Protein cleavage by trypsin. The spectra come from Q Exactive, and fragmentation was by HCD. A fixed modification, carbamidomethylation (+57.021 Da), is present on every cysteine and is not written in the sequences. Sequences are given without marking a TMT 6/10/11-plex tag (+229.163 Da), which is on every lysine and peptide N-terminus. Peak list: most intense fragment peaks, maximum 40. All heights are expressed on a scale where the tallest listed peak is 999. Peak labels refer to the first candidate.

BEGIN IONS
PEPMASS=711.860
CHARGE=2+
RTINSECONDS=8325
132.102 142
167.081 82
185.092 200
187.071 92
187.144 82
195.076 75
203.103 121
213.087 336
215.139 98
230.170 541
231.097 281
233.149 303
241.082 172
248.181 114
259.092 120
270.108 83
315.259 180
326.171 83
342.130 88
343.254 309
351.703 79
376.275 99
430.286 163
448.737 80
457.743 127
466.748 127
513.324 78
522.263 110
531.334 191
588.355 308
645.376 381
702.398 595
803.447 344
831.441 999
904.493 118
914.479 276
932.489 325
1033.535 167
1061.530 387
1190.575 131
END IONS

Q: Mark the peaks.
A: y1 +L (132.102) | y2 +T (233.149) | b1 +I (343.254) | b2 +S (430.286) | b3 +T (531.334) | b4 +G (588.355) | b5 +G (645.376) | b6 +G (702.398) | b7 +E (831.441) | b8 +T (932.489) | b9 +E (1061.530) | b10 +E (1190.575) | y2-H2O (215.139) | b3-H2O (513.324) | b8-H2O (914.479) | a1 (315.259) | a7 (803.447) | a8 (904.493) | a9 (1033.535) | internal GE (187.071) | internal ET-CO (203.103) | internal ET-H2O (213.087) | internal ET (231.097) | internal EE-H2O (241.082) | internal EE (259.092) | whole tag (230.170)

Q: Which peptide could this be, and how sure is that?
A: ISTGGGETEETL
Assignment confidence: almost certain, 99%

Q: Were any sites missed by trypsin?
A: None were missed.